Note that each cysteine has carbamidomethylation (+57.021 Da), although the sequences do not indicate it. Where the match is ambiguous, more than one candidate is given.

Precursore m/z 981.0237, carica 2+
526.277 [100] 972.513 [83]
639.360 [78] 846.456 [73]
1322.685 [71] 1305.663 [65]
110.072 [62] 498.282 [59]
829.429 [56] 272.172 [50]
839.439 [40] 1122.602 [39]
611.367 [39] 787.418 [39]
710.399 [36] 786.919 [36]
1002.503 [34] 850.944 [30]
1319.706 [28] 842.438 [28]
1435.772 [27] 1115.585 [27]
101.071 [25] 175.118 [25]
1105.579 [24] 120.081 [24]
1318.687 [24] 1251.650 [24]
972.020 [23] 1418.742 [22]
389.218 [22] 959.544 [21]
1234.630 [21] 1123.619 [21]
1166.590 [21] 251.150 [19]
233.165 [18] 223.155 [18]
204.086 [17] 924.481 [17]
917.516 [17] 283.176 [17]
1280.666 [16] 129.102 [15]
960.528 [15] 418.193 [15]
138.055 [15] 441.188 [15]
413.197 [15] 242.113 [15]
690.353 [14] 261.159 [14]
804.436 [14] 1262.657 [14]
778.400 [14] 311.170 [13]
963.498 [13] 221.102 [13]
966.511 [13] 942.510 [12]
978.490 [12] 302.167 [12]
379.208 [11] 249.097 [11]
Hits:
1. LFQHIAEYLPSYARPR | 99%
Mods: none | Formula: C92H137N25O23 | Precursor error: +0.5 ppm | Intensity explained: 78% | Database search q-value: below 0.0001 | Protein: Long-chain fatty acid transport protein 2 (Slc27a2, O35488) | Residues: 542-557
Annotation: immonium Q at 101.071, immonium H at 110.072, immonium F at 120.081, y1 at 175.118, HI-CO internal at 223.155, a2 at 233.165, HI internal at 251.150, b2 at 261.159, y2 at 272.172, QHI internal at 379.208, b3 at 389.218, a4 at 498.282, b4 at 526.277, a5 at 611.367, b5 at 639.360, b6 at 710.399, y13-NH3 2+ at 778.400, y13 2+ at 786.919, y13 2+ iso1 at 787.418, y7-NH3 at 829.429, b7 at 839.439, y14-NH3 2+ at 842.438, y7 at 846.456, y14 2+ at 850.944, y15 2+ at 924.481, y8-NH3 at 942.510, y8 at 959.544, prec-H2O 2+ at 972.020, prec-NH3 2+ at 972.513, b8 at 1002.503, y9-NH3 at 1105.579, b9 at 1115.585, y9 at 1122.602, y10-NH3 at 1234.630, y10 at 1251.650, y11-NH3 at 1305.663, y11 at 1322.685, y12-NH3 at 1418.742, y12 at 1435.772

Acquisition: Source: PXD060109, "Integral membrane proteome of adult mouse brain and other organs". In terms of species, the sample is from Mus musculus. The protease here was trypsin.